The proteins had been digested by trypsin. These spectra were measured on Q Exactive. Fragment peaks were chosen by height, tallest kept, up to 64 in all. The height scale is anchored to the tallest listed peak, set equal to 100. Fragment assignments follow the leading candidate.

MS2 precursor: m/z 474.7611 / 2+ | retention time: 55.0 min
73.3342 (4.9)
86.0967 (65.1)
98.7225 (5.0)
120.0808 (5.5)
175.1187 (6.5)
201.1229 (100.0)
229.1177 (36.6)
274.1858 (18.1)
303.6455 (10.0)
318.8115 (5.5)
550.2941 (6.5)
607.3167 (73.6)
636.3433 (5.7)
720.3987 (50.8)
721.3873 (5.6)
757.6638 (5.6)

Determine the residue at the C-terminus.
That is arginine (R).

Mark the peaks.
175.1187 (y_1 +R); 274.1858 (y_2 +V); 550.2941 (y_4 +FE); 607.3167 (y_5 +G); 720.3987 (y_6 +L); 229.1177 (b_2 +DL); 201.1229 (a_2); 86.0967 (imm(L/I)); 120.0808 (imm(F))

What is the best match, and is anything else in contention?
DLLGFEVR (confidence 0.99)

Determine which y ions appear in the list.
y1, y2, y4, y5 and y6.